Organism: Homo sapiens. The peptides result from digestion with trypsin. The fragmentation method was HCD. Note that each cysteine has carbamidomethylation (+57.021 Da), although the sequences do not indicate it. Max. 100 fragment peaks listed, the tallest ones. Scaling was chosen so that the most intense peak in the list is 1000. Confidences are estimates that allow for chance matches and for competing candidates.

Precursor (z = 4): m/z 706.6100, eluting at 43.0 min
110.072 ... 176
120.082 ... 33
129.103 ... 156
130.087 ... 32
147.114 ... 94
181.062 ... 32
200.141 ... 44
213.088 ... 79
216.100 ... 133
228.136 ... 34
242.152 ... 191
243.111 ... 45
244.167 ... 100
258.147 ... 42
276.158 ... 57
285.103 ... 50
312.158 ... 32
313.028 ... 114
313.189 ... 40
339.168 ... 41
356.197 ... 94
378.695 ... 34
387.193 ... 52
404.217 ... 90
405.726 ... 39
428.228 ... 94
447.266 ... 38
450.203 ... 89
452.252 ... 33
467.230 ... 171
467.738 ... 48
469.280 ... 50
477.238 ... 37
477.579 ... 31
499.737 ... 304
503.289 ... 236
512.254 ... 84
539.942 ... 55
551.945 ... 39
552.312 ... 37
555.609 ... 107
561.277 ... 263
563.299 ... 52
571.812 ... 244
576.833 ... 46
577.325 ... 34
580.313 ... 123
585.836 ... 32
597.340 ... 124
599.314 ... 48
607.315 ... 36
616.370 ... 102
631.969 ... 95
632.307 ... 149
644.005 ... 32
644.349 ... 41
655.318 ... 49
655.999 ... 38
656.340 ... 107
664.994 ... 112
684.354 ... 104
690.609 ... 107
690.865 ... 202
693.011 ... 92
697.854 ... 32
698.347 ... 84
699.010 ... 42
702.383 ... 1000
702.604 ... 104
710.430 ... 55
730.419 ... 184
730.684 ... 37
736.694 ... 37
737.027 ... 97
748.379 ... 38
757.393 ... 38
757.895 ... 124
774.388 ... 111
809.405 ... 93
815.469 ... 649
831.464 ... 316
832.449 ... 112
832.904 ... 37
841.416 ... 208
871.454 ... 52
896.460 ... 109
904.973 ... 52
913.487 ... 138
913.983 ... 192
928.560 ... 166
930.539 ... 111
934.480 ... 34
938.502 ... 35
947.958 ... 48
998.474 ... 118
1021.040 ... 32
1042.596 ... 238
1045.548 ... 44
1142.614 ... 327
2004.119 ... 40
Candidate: HM[+15.9949]EKLEVDPSKHSFPDVTNIVQEK, probability 99%
Modifications: oxidation on M2; Elemental formula: C123H195N33O41S; Theoretical neutral mass: 2822.3909 Da; Mass error: +7.1 ppm; Bonds covered: 15 of 23; From protein: Dynein axonemal assembly factor 11 (DNAAF11, Q86X45); Protein positions: 412-435; Protein's organism: Homo sapiens; Observed mass: 2822.411 Da; Order not shown by the fragments: H1-M2, E3-L5, E6-D8, P9-K11, H12-S13
What each peak is: 110.072 is Imm-H; 120.082 is Imm-F; 129.103 is y1-H2O+; 130.087 is y1-NH3+; 147.114 is y1+; 258.147 is y2-H2O+; 276.158 is y2+; 285.103 is b2+; 312.158 is int VDP; 313.189 is int PSK; 387.193 is y3-NH3+; 404.217 is y3+; 499.737 is b8++; 503.289 is y4+; 512.254 is b13+++; 561.277 is b14+++; 563.299 is y10-NH3++; 571.812 is y10++; 616.370 is y5+; 631.969 is b16+++; 632.307 is b16+++ isotope; 655.318 is b5+; 664.994 is b17+++; 684.354 is int PSKHSF; 690.609 is precursor-CH4SO++++; 690.865 is precursor-CH4SO++++ isotope; 730.419 is y6+; 736.694 is b19+++; 748.379 is y13-H2O++; 757.393 is y13++; 774.388 is b20+++; 831.464 is y7+; 832.904 is b14-NH3++; 841.416 is b14++; 904.973 is y16-NH3++; 913.487 is y16++; 913.983 is y16++ isotope; 930.539 is y8+; 998.474 is b8+; 1045.548 is y9+; 1142.614 is y10+